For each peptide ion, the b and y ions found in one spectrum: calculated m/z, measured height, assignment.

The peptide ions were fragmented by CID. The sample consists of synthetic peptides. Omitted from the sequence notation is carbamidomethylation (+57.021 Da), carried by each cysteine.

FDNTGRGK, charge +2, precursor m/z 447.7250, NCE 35
m/z 147.113, Int. 30 = y1
m/z 204.134, Int. 50 = y2
m/z 259.656, Int. 30 = y5++
m/z 263.103, Int. 250 = b2
m/z 316.677, Int. 999 = y6++
m/z 360.235, Int. 30 = y3
m/z 374.672, Int. 360 = b7++
m/z 377.146, Int. 50 = b3
m/z 417.257, Int. 390 = y4
m/z 478.193, Int. 40 = b4
m/z 518.305, Int. 270 = y5
m/z 632.347, Int. 500 = y6
m/z 691.316, Int. 50 = b6
m/z 747.374, Int. 120 = y7
m/z 748.337, Int. 80 = b7

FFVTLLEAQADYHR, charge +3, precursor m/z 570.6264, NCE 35
m/z 295.144, Int. 140 = b2
m/z 394.213, Int. 30 = b3
m/z 430.704, Int. 10 = y7++
m/z 495.260, Int. 40 = b4
m/z 551.767, Int. 140 = y9++
m/z 590.268, Int. 20 = y4
m/z 608.344, Int. 100 = b5
m/z 658.833, Int. 410 = y11++
m/z 661.305, Int. 10 = y5
m/z 708.367, Int. 999 = y12++
m/z 721.428, Int. 10 = b6
m/z 781.902, Int. 70 = y13++

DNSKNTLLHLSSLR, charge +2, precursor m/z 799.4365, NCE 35
m/z 230.077, Int. 10 = b2
m/z 288.203, Int. 20 = y2
m/z 317.109, Int. 30 = b3
m/z 375.235, Int. 70 = y3
m/z 413.251, Int. 20 = y7++
m/z 443.735, Int. 20 = b8++
m/z 445.204, Int. 30 = b4
m/z 462.267, Int. 240 = y4
m/z 469.793, Int. 20 = y8++
m/z 520.317, Int. 40 = y9++
m/z 559.247, Int. 90 = b5
m/z 568.807, Int. 50 = b10++
m/z 575.351, Int. 310 = y5
m/z 577.338, Int. 70 = y10++
m/z 612.323, Int. 20 = b11++
m/z 641.385, Int. 130 = y11++
m/z 660.295, Int. 50 = b6
m/z 684.902, Int. 310 = y12++
m/z 712.410, Int. 789 = y6
m/z 741.923, Int. 999 = y13++
m/z 773.379, Int. 180 = b7
m/z 825.494, Int. 539 = y7
m/z 886.463, Int. 100 = b8
m/z 938.578, Int. 260 = y8
m/z 1023.522, Int. 160 = b9
m/z 1039.626, Int. 340 = y9
m/z 1136.606, Int. 250 = b10
m/z 1153.669, Int. 559 = y10
m/z 1223.638, Int. 60 = b11
m/z 1281.764, Int. 20 = y11
m/z 1310.670, Int. 20 = b12
m/z 1423.754, Int. 100 = b13

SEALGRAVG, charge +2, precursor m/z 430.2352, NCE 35
m/z 175.108, Int. 50 = y2
m/z 201.627, Int. 20 = y4++
m/z 217.082, Int. 300 = b2
m/z 246.145, Int. 10 = y3
m/z 288.119, Int. 250 = b3
m/z 322.198, Int. 60 = y7++
m/z 343.185, Int. 40 = b7++
m/z 386.719, Int. 20 = y8++
m/z 392.719, Int. 999 = b8++
m/z 401.203, Int. 230 = b4
m/z 402.246, Int. 70 = y4
m/z 458.225, Int. 20 = b5
m/z 459.267, Int. 529 = y5
m/z 572.352, Int. 250 = y6
m/z 614.326, Int. 50 = b6
m/z 643.389, Int. 509 = y7
m/z 685.363, Int. 110 = b7